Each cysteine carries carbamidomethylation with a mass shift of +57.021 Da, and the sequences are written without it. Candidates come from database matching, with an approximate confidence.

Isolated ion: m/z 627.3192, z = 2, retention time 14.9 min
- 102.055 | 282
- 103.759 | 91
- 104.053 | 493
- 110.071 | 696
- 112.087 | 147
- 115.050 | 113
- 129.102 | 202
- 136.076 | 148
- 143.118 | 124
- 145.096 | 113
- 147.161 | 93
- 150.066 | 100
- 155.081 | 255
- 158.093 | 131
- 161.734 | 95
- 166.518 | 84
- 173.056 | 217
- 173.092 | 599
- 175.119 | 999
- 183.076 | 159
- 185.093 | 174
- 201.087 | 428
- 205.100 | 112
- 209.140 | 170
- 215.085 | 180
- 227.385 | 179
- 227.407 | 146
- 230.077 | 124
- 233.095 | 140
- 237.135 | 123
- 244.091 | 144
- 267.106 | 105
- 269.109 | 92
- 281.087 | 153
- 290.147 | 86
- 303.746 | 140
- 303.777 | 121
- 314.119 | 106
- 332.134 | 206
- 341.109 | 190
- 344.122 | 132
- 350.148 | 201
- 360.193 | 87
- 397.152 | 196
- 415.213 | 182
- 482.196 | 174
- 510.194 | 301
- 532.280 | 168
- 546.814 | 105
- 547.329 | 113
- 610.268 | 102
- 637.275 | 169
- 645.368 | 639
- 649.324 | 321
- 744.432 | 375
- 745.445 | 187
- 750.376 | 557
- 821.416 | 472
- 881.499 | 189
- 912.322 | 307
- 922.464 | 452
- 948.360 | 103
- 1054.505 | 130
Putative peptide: GGEEHVLNKDR (probable, 90%)
Modified residues: none | Theoretical neutral mass: 1252.6160 Da | Precursor error: +6.2 ppm | Share of listed intensity explained: 32% | Backbone bonds with an ion: 8 of 10 | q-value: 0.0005 | Protein match: Larval serum protein 2 (Lsp2, Q24388) | Position in protein: 244-254 | Order taken from the database: N8-K9
Fragment annotation: y1 (175.119) | Imm-H (110.071) | y5 (645.368) | y6 (744.432) | b5 (510.194) | Imm-E (102.055) | y7 (881.499) | a5 (482.196) | y4 (532.280) | Imm-R-NH3 (112.087) | b3 (244.091) | y1-NH3 (158.093) | b2 (115.050) | y2 (290.147)

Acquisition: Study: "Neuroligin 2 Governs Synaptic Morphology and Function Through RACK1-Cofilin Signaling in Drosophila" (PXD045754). The sample under study is from Drosophila melanogaster. Sample conditions: extract: affinity pull-down. The enzyme used for digestion was trypsin. Spectra were recorded on Q Exactive using HCD fragmentation.